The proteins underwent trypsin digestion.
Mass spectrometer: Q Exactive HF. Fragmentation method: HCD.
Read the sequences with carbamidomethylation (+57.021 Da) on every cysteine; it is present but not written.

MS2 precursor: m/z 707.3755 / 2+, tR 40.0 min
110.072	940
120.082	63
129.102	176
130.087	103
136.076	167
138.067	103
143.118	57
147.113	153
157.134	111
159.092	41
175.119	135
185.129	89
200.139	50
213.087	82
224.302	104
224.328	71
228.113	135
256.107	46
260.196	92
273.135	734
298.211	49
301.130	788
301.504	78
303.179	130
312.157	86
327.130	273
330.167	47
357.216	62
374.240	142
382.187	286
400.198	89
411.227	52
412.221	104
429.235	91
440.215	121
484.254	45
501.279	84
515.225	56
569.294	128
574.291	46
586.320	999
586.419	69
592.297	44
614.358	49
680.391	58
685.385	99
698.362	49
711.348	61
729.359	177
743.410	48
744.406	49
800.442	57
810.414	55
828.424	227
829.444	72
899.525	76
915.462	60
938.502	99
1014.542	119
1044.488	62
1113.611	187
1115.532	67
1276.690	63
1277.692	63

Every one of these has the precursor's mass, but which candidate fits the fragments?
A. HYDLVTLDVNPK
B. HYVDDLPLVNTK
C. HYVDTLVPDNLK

Answer: C
Looking at matched b and y ions, we get 6 for A, 8 for B and 14 for C.

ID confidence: 0.99
Identified fragments: immonium H 110.072, y1-18 129.102, y1-17 130.087, immonium Y 136.076, y1 147.113, internal-PD 213.087, y2 260.196, a2 273.135, b2 301.130, internal-VPD 312.157, internal-PDN 327.130, internal-DTL 330.167, y3-17 357.216, y3 374.240, b3-18 382.187, b3 400.198, internal-VDTL 429.235, internal-PDNL 440.215, b4 515.225, y5-17 569.294, y5 586.320, y6 685.385, p-18(2+) 698.362, b6-18 711.348, b6 729.359, b7-18 810.414, b7 828.424, y8 899.525, y9 1014.542, y10 1113.611, y11 1276.690, y11 M+1 1277.692